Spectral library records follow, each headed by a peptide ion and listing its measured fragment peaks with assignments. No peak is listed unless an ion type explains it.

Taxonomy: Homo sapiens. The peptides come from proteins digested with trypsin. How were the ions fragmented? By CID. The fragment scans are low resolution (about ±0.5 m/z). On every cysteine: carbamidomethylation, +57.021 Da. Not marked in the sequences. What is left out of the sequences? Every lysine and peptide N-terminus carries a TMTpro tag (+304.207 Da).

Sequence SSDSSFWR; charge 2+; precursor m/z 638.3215
344.18 : 81 y2-NH3
451.35 : 126 a2
508.23 : 46 y3
594.41 : 840 b3
629.41 : 175 precursor-H2O²⁺
665.32 : 35 y5-NH3
682.44 : 999 y5
683.53 : 149 y5 isotope
750.46 : 59 b5-H2O
768.49 : 77 b5
884.42 : 53 y7
897.53 : 34 b6-H2O
915.62 : 281 b6
916.56 : 54 b6 isotope
1073.66 : 39 a7
1101.63 : 93 b7
How sure: secure

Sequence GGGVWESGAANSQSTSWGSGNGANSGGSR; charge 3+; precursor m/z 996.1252
463.38 : 157 y5
575.53 : 265 b4
576.53 : 111 b4 isotope
577.48 : 263 y6
705.55 : 268 y8
761.65 : 243 b5
805.56 : 102 y17²⁺
819.61 : 127 y9
838.82 : 283 b15-H2O²⁺
876.65 : 371 y10
882.37 : 376 b16-H2O²⁺
890.71 : 490 b6
891.68 : 144 b6 isotope
906.34 : 146 y19²⁺
941.81 : 102 y20²⁺
963.62 : 165 y11
975.36 : 642 b17-H2O²⁺
1020.69 : 999 y12
1021.68 : 485 y12 isotope
1105.84 : 342 b9
1106.85 : 214 b9 isotope
1176.83 : 397 b10
1177.83 : 214 b10 isotope
1189.75 : 102 y13-NH3
1206.84 : 302 y13 or y25²⁺
1290.90 : 262 b11
1292.00 : 140 b11 isotope
1293.89 : 272 y14
1294.85 : 159 y14 isotope
1378.03 : 105 b12
1394.92 : 120 y15
1506.04 : 166 b13
1507.08 : 143 b13 isotope
How sure: secure

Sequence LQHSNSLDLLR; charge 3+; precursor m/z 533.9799
342.43 : 767 b3²⁺
385.95 : 999 b4²⁺
401.31 : 475 y3
402.36 : 127 y3 isotope
418.45 : 360 b1
516.41 : 249 y4
546.40 : 849 b2
547.35 : 297 b2 isotope
600.69 : 950 b8²⁺
629.49 : 123 y5
683.47 : 126 b3
716.50 : 179 y6
830.61 : 485 y7
831.53 : 324 y7 isotope
917.66 : 406 y8
918.66 : 245 y8 isotope
How sure: secure

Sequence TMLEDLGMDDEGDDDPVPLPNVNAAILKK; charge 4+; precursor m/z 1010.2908
451.29 : 31 y1
499.04 : 37 y3²⁺
591.14 : 28 y5²⁺
650.44 : 20 b3
683.63 : 26 y7²⁺
695.08 : 220 y14³⁺
779.49 : 44 b4
829.17 : 82 y18³⁺
838.76 : 291 y10²⁺
872.17 : 28 y19³⁺
894.53 : 105 b5
895.51 : 34 b5 isotope
943.86 : 999 y12²⁺
948.82 : 34 y21³⁺
970.11 : 37 b15-H2O²⁺
993.29 : 21 y13²⁺
1027.71 : 46 b16²⁺
1041.92 : 427 y14²⁺
1064.63 : 33 b7
1065.62 : 16 b7 isotope
1067.94 : 21 b17-H2O²⁺
1077.25 : 80 b17²⁺
1099.52 : 62 y15²⁺
1156.99 : 42 y16²⁺
1182.41 : 27 b19²⁺
1195.70 : 60 b8
1196.71 : 40 b8 isotope
1243.04 : 37 y18²⁺
1310.70 : 30 b9
1311.77 : 15 b9 isotope
1425.77 : 17 b10
1554.91 : 30 b11
1555.80 : 15 b11 isotope
1956.94 : 39 b15
1958.04 : 40 b15 isotope
How sure: secure

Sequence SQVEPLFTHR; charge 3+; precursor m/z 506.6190
385.88 : 999 y6²⁺
413.37 : 99 y3
423.38 : 150 b5²⁺
441.42 : 229 y7-H2O²⁺
492.43 : 52 a2
520.46 : 494 b2
521.39 : 36 b2 isotope
560.44 : 260 y4
561.46 : 42 y4 isotope
619.56 : 447 b3
672.38 : 108 b9²⁺
673.45 : 140 y5
674.54 : 66 y5 isotope
748.56 : 511 b4
749.54 : 70 b4 isotope
770.64 : 781 y6
771.59 : 125 y6 isotope
899.67 : 48 y7
How sure: secure